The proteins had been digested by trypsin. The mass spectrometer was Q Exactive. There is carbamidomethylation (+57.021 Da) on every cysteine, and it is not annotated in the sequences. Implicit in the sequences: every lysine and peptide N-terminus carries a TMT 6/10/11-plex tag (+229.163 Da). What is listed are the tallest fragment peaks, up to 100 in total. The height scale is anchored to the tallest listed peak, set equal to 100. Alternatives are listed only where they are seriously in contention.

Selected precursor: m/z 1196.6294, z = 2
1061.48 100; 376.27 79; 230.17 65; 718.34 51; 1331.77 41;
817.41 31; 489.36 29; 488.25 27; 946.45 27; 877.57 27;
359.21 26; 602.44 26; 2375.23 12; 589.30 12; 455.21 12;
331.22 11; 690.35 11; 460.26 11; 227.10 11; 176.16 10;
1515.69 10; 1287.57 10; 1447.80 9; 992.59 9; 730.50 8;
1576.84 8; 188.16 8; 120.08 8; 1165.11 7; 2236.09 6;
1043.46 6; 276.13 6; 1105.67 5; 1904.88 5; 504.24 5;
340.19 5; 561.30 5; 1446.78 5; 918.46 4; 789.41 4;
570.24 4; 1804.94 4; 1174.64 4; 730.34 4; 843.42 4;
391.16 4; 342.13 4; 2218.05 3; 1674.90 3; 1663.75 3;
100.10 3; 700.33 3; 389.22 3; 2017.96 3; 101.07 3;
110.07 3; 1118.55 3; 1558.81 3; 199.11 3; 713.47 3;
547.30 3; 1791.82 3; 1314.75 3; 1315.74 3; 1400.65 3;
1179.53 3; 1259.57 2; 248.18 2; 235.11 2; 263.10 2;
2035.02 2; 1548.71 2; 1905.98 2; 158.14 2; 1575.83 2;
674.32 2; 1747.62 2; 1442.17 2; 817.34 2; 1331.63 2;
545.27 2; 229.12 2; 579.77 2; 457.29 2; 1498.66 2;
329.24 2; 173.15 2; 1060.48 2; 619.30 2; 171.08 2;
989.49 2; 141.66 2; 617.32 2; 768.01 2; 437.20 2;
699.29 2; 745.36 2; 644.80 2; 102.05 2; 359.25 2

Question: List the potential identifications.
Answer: EETEVEDPEIDFQLIK
Confidence in the match: secure, 99%
Other candidates: none found

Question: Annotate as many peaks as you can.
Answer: immonium Q (101.07), immonium E (102.05), immonium F (120.08), internal PE-CO (199.11), internal PE (227.10), internal EV (229.12), whole tag (230.17), internal DF-CO (235.11), internal DF (263.10), internal FQ (276.13), a1 (331.22), internal PEI (340.19), internal EDP (342.13), b1 (359.21), y1-NH3 (359.25), y1 (376.27), internal FQL (389.22), internal DFQ (391.16), internal DPEI (455.21), a2 (460.26), b2 (488.25), y2 (489.36), internal IDFQ (504.24), a3 (561.30), b3 (589.30), y3 (602.44), a4 (690.35), b4-H2O (700.33), y4-NH3 (713.47), b4 (718.34), internal PEIDFQ (730.34), y4 (730.50), a5 (789.41), b5 (817.41), y5 (877.57), a6 (918.46), b6 (946.45), y6 (992.59), b7-H2O (1043.46), b7 (1061.48), y7 (1105.67), a9 (1259.57), b9 (1287.57), y9-NH3 (1314.75), y9 (1331.77), b10 (1400.65), b11 (1515.69), y11-NH3 (1558.81), y11 (1575.83), y12 (1674.90)

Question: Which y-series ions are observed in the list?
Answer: y1, y2, y3, y4, y5, y6, y7, y9, y11 and y12.

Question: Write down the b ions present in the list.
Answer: b1, b2, b3, b4, b5, b6, b7, b9, b10 and b11.

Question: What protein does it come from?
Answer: Golgi apparatus protein 1 (NEMVEDRAFT_v1g81294, A7RHA9), residues 758 to 773.